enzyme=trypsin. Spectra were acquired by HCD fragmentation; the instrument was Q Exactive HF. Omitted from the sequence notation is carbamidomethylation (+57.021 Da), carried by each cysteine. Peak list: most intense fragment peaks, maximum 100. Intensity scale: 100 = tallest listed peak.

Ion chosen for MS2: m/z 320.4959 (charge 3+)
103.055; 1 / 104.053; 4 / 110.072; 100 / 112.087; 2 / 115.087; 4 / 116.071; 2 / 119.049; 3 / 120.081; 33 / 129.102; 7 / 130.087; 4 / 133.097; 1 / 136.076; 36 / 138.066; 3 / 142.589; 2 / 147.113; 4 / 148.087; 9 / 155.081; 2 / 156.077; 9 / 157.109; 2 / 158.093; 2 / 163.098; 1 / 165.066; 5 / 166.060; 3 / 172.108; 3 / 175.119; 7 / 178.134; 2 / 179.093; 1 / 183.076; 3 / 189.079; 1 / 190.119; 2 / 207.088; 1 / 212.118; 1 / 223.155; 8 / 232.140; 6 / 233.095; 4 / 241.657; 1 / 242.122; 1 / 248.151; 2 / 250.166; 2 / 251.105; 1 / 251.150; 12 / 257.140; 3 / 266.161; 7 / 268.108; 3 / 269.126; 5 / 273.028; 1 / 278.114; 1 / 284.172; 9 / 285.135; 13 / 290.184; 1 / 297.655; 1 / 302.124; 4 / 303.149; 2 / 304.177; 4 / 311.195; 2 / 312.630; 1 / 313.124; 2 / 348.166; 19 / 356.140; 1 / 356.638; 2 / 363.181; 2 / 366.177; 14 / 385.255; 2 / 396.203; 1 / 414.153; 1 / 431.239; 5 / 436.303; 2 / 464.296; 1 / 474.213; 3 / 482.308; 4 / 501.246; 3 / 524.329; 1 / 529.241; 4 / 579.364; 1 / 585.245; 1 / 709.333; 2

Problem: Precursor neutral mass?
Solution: In daltons, 958.466, from (m/z − 1.00728) × 3.

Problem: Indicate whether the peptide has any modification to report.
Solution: None.

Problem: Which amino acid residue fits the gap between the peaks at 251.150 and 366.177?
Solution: Measured gap 115.027 versus residue mass 115.027: a match to aspartate (D).

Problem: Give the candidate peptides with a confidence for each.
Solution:
  HLDYFHK (firm)

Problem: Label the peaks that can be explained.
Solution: 110.072 (imm. H), 136.076 (imm. Y), 120.081 (imm. F), 348.166 (b3-H2O), 366.177 (b3), 285.135 (FH internal), 251.150 (b2), 284.172 (y2), 223.155 (a2), 266.161 (y2-H2O), 129.102 (y1-H2O), 431.239 (y3), 130.087 (y1-NH3), 529.241 (b4), 147.113 (y1), 257.140 (FH-CO internal), 501.246 (a4), 709.333 (y5), 142.589 (y2++), 297.655 (y4++)

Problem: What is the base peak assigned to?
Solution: For m/z 110.072, the assignment is imm. H: the immonium ion of histidine.

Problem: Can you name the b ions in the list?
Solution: b2, b3 and b4.

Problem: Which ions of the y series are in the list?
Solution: y1, y2, y3, y4 and y5.